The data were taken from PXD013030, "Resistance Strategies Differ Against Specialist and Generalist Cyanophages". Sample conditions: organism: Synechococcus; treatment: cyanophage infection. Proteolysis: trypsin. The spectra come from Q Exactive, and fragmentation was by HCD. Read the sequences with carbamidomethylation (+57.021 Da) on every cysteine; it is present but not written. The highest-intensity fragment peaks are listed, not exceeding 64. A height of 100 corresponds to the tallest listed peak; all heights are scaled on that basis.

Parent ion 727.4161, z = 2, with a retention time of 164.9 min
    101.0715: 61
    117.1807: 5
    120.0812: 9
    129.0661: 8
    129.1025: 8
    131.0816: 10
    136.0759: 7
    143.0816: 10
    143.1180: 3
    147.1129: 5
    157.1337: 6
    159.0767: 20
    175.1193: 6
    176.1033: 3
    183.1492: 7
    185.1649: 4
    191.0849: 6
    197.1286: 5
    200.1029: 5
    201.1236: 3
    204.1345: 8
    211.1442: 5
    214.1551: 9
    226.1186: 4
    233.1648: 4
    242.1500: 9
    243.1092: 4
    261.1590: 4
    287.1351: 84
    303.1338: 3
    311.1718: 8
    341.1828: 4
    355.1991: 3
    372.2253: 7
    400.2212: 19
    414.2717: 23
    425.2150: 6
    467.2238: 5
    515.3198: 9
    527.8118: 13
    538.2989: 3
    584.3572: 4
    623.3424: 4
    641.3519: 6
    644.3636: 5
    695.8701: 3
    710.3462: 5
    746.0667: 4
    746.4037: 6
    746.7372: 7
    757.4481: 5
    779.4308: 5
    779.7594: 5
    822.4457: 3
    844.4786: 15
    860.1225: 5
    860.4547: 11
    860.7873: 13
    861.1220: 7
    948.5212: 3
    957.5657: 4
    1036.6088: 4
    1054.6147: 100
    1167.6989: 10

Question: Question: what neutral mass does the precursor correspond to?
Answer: Multiplying (m/z − 1.00728) by 2 gives a neutral mass of 1452.818 Da.

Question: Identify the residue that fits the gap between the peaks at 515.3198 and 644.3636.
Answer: A gap of 129.0438 fits glutamate (E), residue mass 129.0426.

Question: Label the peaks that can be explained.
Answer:
147.11: y1 +K
204.13: y2 +G
414.27: y4 +PI
515.32: y5 +T
644.36: y6 +E
757.45: y7 +L
844.48: y8 +S
957.57: y9 +I
1054.61: y10 +P
527.81: y10++
1167.70: y11 +L
584.36: y11++
159.08: b2 +SA
287.14: b3 +Q
400.22: b4 +L
129.10: y1-H2O
1036.61: y10-H2O
131.08: a2
372.23: a4
183.15: internal LP-CO
200.10: internal AQ
201.12: internal IS
211.14: internal LP
214.16: internal QL-CO
242.15: internal QL
641.35: internal PISLET
101.07: immonium Q

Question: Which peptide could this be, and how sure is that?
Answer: SAQLPISLETPIGK
Match probability: 99%